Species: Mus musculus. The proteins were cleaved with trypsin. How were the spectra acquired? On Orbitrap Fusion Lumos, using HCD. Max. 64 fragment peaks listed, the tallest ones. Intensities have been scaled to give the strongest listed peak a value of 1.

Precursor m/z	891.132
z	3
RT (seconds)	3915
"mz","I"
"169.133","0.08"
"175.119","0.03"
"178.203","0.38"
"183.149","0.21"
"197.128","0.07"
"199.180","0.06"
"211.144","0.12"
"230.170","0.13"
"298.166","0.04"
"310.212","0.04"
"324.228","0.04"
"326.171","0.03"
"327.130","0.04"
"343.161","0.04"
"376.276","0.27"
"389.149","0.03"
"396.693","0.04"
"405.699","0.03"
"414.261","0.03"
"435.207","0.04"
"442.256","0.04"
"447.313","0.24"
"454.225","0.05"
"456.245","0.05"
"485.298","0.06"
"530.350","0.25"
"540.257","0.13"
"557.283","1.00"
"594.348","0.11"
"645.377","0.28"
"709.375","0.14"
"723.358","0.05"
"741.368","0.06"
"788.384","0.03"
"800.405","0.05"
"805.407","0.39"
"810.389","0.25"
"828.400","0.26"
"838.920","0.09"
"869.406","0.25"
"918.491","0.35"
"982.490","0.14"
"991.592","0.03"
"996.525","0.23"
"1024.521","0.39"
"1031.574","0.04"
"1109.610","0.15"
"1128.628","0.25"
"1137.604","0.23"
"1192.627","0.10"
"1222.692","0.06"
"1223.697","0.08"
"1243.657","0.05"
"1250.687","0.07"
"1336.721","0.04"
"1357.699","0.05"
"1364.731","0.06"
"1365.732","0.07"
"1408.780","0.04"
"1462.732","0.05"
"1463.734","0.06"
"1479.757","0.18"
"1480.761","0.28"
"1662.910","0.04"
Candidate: RWVDPSSPVLLNDPILC(cam)DM(ox)AK(tmt)
ID confidence: near certain, 99%
Other contenders: none in contention
Mods: carbamidomethylation on C17, oxidation on M19 and a TMT 6/10/11-plex tag on K21; Elemental formula: C115[13C]4H192N29[15N]O35S2; Monoisotopic mass: 2670.3712 Da; Order not fixed by the main ion series: R1-V3, P5-S6, P8-V9, P14-I15
Assigned peaks: 169.133 internal-PV-CO, 183.149 internal-PI-CO, 197.128 internal-PV, 211.144 internal-PI, 230.170 whole tag, 310.212 internal-PVL, 324.228 internal-PIL, 326.171 internal-DPI, 327.130 internal-NDP, 343.161 internal-LND, 376.276 y1, 389.149 internal-LC(cam)D, 405.699 b7-H2O^2, 414.261 a3, 435.207 y5^2, 442.256 b3, 447.313 y2, 454.225 b8-H2O^2, 456.245 internal-LLND, 530.350 y3-CH4SO, 540.257 b4-NH3, 557.283 b4, 594.348 y3, 645.377 y4-CH4SO, 709.375 y4, 723.358 b6-H2O, 741.368 b6, 800.405 a7, 805.407 y5-CH4SO, 810.389 b7-H2O, 828.400 b7, 869.406 y5, 918.491 y6-CH4SO, 982.490 y6, 996.525 a9, 1024.521 b9, 1031.574 y7-CH4SO, 1109.610 a10, 1128.628 y8-CH4SO, 1137.604 b10, 1192.627 y8, 1222.692 a11, 1223.697 a11 M+1, 1243.657 y9-CH4SO, 1250.687 b11, 1357.699 y10-CH4SO, 1364.731 b12, 1365.732 b12 M+1, 1462.732 b13-NH3, 1463.734 b13-NH3 M+1, 1479.757 b13, 1480.761 b13 M+1